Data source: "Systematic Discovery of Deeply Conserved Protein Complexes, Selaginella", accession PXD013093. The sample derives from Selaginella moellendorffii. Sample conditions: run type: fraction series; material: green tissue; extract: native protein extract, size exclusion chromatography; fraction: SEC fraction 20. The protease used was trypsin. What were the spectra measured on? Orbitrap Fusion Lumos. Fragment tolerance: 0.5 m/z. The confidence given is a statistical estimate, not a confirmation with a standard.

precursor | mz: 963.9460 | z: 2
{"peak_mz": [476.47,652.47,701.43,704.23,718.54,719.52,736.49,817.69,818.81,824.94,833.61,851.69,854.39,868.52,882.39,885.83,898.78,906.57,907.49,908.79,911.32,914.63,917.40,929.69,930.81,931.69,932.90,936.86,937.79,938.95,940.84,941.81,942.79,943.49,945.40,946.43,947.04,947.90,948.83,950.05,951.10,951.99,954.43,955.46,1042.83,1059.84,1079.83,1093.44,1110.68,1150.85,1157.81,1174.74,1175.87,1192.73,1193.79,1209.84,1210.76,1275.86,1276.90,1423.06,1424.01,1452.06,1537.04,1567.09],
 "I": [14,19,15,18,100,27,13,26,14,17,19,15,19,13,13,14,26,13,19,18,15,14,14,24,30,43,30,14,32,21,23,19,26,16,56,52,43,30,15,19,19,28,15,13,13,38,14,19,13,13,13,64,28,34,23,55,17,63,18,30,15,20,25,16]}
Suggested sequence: NFENFTDQNVGNADLTK, firm
Molecular formula: C82H123N23O31
Calculated mass: 1925.8755 Da
Mass error: +1.0 ppm
Matched intensity: 49%
Backbone bonds with an ion: 10 of 16
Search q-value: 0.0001
Source protein: phosphoenolpyruvate carboxykinase (ATP) (SELMODRAFT_142633, D8R0I2)
Protein positions: 635-651
Taxon: Selaginella moellendorffii
Precursor neutral mass: 1925.877 Da
Ion assignments: {"476.47": "y4", "652.47": "b5", "718.54": "y7", "719.52": "y7 M+1", "736.49": "b6-NH3", "817.69": "y8", "818.81": "y8 M+1", "833.61": "y15++", "851.69": "b7-NH3", "868.52": "b7", "914.63": "y9-NH3", "931.69": "y9", "1042.83": "y10-NH3", "1059.84": "y10", "1110.68": "b9", "1157.81": "y11-NH3", "1174.74": "y11", "1175.87": "y11 M+1", "1192.73": "b10-NH3", "1193.79": "b10-NH3 M+1", "1209.84": "b10", "1210.76": "b10 M+1", "1275.86": "y12", "1276.90": "y12 M+1", "1423.06": "y13", "1424.01": "y13 M+1", "1537.04": "y14"}